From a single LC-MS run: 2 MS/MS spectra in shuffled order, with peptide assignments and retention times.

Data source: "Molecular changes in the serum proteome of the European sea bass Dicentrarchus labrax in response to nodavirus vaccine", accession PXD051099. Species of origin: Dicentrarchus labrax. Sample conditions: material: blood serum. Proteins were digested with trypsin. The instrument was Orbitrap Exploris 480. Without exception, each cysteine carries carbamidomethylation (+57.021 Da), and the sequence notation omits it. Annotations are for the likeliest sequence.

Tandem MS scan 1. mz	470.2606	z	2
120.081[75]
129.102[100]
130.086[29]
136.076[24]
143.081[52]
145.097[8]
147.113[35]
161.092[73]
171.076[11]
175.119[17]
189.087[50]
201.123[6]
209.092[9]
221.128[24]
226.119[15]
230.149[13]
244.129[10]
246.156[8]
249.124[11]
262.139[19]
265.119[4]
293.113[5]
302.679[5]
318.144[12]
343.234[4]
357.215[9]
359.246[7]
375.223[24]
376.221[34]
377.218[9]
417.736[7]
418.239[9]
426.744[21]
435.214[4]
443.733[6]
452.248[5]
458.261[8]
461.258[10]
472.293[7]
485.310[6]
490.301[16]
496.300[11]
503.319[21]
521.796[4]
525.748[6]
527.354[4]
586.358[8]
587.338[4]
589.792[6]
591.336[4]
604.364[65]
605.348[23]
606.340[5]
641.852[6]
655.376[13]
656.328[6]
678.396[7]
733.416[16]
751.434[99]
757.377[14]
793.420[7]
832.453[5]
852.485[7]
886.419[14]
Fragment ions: immonium F = 120.081, y1-H2O = 129.102, y1-NH3 = 130.086, y1 = 147.113, a2 = 161.092, b2-H2O = 171.076, b2 = 189.087, TF-CO internal = 221.128, TK internal = 230.149, y2-H2O = 244.129, TF internal = 249.124, y2 = 262.139, b3-H2O = 318.144, TKL internal = 343.234, y3-H2O = 357.215, y3 = 375.223, y6^2+ = 376.221, FTK internal = 377.218, y7-H2O^2+ = 417.736, y7^2+ = 426.744, TKLD internal = 458.261, parent-H2O^2+ = 461.258, y4-H2O = 485.310, FTKL internal = 490.301, y4 = 503.319, y5-H2O = 586.358, y5-NH3 = 587.338, y5 = 604.364, y6 = 751.434, y7 = 852.485
Best hit: STFTKLDK
P(correct): 0.99
Could also be: n/a
RT: 26.1 min

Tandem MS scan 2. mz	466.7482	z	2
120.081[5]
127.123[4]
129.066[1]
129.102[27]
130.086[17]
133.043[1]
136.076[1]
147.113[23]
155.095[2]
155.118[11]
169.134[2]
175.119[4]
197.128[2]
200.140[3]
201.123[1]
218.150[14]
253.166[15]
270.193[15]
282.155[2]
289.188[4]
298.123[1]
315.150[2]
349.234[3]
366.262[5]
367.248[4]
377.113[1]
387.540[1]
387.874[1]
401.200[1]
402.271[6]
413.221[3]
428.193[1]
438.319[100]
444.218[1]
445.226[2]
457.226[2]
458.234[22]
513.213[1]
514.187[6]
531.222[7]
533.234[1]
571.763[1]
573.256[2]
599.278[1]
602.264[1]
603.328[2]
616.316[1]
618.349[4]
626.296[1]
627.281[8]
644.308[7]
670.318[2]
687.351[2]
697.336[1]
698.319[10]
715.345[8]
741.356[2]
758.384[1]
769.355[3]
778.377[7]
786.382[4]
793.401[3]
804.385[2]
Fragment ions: a1 = 127.123, y1-H2O = 129.102, y1-NH3 = 130.086, immonium C(cam) = 133.043, y1 = 147.113, b1 = 155.118, y2-H2O = 200.140, y2-NH3 = 201.123, y2 = 218.150, y3 = 289.188, b2-NH3 = 298.123, b2 = 315.150, CTD internal = 377.113, TDLA internal = 401.200, y4 = 402.271, parent-NH3^2+ = 458.234, b4-H2O = 513.213, b4 = 531.222, a5 = 616.316, y6 = 618.349, b5-H2O = 626.296, b5-NH3 = 627.281, b5 = 644.308, a6 = 687.351, b6-H2O = 697.336, b6-NH3 = 698.319, b6 = 715.345, a7 = 758.384, b7-NH3 = 769.355, y7 = 778.377, b7 = 786.382
Best hit: (+26.02)-KCTDLAAK
P(correct): 0.90
Could also be: n/a
RT: 16.8 min